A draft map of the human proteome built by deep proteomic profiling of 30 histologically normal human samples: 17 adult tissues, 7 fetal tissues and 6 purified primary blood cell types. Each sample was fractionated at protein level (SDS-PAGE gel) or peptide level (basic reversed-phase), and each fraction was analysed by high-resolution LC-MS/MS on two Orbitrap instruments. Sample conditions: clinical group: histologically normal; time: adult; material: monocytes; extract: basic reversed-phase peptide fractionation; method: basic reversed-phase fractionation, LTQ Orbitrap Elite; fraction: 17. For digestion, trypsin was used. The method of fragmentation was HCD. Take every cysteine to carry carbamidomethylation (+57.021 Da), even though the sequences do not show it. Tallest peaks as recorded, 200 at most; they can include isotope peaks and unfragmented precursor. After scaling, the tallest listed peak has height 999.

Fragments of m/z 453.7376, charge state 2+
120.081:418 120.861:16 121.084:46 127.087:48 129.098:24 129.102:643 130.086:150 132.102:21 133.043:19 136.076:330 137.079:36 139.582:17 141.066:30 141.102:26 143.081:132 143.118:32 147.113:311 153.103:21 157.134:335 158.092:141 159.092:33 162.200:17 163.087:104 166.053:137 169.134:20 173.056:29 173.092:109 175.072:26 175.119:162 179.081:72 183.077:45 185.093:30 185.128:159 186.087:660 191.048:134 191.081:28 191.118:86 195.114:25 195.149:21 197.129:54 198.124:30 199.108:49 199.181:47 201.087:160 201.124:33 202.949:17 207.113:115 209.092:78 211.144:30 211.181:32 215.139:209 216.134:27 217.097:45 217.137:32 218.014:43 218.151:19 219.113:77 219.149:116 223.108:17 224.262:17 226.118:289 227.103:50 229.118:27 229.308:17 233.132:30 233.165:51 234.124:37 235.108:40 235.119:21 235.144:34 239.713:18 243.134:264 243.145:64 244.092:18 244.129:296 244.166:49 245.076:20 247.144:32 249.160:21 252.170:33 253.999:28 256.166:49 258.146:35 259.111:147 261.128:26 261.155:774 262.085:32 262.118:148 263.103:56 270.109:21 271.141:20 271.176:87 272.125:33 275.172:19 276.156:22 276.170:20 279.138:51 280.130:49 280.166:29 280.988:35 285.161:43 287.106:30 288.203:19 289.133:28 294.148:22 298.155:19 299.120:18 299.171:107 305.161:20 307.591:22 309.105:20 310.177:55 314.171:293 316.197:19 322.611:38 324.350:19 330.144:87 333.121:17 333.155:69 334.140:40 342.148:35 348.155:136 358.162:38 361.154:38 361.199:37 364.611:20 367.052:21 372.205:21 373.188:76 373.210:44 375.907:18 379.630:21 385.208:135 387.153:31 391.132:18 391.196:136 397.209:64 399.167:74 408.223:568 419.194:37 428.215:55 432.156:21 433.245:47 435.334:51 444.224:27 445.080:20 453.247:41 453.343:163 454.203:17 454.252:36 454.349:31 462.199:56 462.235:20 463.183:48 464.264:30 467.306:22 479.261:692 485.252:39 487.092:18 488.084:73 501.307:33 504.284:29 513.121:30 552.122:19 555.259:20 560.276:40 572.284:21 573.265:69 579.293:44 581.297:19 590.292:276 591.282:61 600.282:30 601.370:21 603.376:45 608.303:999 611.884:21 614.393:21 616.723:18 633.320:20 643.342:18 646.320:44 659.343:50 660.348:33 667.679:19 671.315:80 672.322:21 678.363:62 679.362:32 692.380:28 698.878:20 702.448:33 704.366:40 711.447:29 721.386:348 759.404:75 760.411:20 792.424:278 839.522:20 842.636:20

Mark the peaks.
608.30: y5+ | 261.16: y2+ | 479.26: y4+ | 186.09: b2+ | 129.10: y1-H2O+ | 408.22: y3+ | 120.08: immonium F | 721.39: y6+ | 157.13: internal-AI-CO | 147.11: y1+ | 244.13: y2-NH3+ | 314.17: internal-AIE | 792.42: y7+ | 590.29: y5-H2O+ | 243.13: internal-IE | 215.14: internal-IE-CO | 201.09: internal-EA | 185.13: internal-AI | 130.09: y1-NH3+ | 262.12: internal-FN | 158.09: a2+ | 391.20: y3-NH3+ | 348.16: internal-EAF | 385.21: internal-AIEA | 173.09: internal-EA-CO | 299.17: b3+ | 271.18: a3+ | 330.14: internal-EAF-H2O | 191.12: internal-AF-CO | 219.11: internal-AF | 333.16: internal-AFN | 243.15: y2-H2O+ | 591.28: y5-NH3+ | 462.20: internal-EAFN | 428.22: b4+ | 121.08: immonium F 13C | 183.08: internal-EA-H2O | 646.32: b6+ | 704.37: y6-NH3+ | 234.12: internal-FN-CO | 361.20: y6++ | 462.24: y4-NH3+

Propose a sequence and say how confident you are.
(carb)-AAIEAFNK
Reliability: very high, 99%

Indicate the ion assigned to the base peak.
The signal at m/z 608.303 corresponds to y5+, namely the last 5 residues (EAFNK), charge 1+.

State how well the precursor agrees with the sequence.
Error in ppm: 0.0 (calculated m/z 453.7376).